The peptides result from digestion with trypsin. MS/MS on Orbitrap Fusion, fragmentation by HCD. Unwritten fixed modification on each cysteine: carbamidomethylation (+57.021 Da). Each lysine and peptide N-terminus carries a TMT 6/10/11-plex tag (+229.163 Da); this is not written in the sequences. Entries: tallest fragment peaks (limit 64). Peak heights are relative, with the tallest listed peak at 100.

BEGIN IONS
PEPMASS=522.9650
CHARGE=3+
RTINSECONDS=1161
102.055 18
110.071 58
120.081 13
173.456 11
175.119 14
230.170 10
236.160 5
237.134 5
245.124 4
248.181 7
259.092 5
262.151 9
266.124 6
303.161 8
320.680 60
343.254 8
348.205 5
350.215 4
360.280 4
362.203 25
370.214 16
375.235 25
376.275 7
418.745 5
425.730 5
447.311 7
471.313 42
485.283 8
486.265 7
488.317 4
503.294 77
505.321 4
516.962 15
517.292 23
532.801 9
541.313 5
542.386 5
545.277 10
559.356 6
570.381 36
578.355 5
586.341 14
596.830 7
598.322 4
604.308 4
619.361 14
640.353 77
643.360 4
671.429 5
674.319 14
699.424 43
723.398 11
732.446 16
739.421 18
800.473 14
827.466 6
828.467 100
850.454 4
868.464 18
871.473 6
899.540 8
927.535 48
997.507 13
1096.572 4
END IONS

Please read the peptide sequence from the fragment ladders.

The 3+ precursor at m/z 522.9650 corresponds to a neutral mass of 1565.873 Da.

y-ion series, C-terminus onward, starting at 19.018 (water plus a proton):
y1 175.119: +156.101 = R
y2 262.151: +87.032 = S
y3 375.235: +113.084 = L/I
y4 503.294: +128.059 = Q
y5 640.353: +137.059 = H
y6 739.421: +99.068 = V
y7 868.464: +129.043 = E
y8 997.507: +129.043 = E
y9 1096.572: +99.065 = V
Mass difference, last y ion to MH+: 470.31 = a gap that could be L/I + Q, after taking off the terminal +229.16

b-ion ladder, read starting at the N-terminus, from a single proton (1.007):
b1 343.254: +342.247 = L/I with the terminal +229.16
b2 471.313: +128.059 = Q
b3 570.381: +99.068 = V
b4 699.424: +129.043 = E
b5 828.467: +129.043 = E
b6 927.535: +99.068 = V

Spectrum assigned to LQVEEVHQLSR (calc. 1565.873 Da). The steps do not tell L from I, so the letters chosen there are not shown by the ladders.

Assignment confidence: 99%
Annotation:
102.055	imm E
110.071	imm H
175.119	y1
230.170	tag ion
237.134	VH internal
245.124	y2-NH3
259.092	EE internal
262.151	y2
266.124	HQ internal
320.680	y5 2+
343.254	b1
370.214	y6 2+
375.235	y3
425.730	y7-H2O 2+
471.313	b2
485.283	y4-H2O
486.265	y4-NH3
503.294	y4
516.962	parent-H2O 3+
517.292	parent-NH3 3+
532.801	b7 2+
542.386	a3
570.381	b3
596.830	b8 2+
604.308	y10-NH3 2+
640.353	y5
671.429	a4
699.424	b4
739.421	y6
800.473	a5
828.467	b5
850.454	y7-H2O
868.464	y7
899.540	a6
927.535	b6
997.507	y8
1096.572	y9
Probable second peptide in the scan: QVEHILNEK [z=3] - y1 376.275, y2 505.321, b3 586.341, y3 619.361, b4 723.398, y4 732.446